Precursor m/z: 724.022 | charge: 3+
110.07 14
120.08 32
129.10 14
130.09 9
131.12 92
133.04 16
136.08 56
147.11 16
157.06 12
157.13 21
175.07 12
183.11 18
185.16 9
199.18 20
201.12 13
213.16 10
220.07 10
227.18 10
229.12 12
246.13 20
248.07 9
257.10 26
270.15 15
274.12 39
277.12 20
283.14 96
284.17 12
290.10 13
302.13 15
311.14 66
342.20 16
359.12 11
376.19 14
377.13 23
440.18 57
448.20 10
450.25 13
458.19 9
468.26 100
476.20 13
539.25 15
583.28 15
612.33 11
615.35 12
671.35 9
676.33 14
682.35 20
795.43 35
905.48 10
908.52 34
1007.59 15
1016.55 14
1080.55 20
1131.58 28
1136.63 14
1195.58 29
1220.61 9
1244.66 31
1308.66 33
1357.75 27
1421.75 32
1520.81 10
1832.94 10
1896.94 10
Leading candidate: LC[+57.0215]SSSDVLLDTFRPGVM[+15.9949]EK
Confidence in the match: fairly confident
Molecular formula: C92H152N24O32S2; Calculated monoisotopic mass: 2169.0446 Da; Bond coverage: 8 of 18; Order taken from the database: L1-C2, S3-D6, T11-R13, P14-E18
Peak annotations: b2 (274.12), y11 (1308.66), y12 (1421.75), immonium F (120.08), y11-CH4SO (1244.66), y10 (1195.58), y10-CH4SO (1131.58), y12-CH4SO (1357.75), y9 (1080.55), a2 (246.13), immonium C(cam) (133.04), y1 (147.11), y6 (676.33), y1-H2O (129.10), y9-CH4SO (1016.55), y6-CH4SO (612.33), y17-CH4SO (1832.94), y13 (1520.81), y17 (1896.94), y1-NH3 (130.09)

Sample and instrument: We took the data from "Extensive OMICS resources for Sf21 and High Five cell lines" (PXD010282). Organisms in this study: Spodoptera frugiperda and Trichoplusia ni. Sample conditions: strain: Sf21; material: cells; extract: tryptic peptides, high pH reversed-phase prefractionated; method: MaxQuant Andromeda peak list, HCD FTMS. Protein digestion was performed with trypsin. Fragment peaks have been charge-reduced to 1+ wherever their charge could be determined.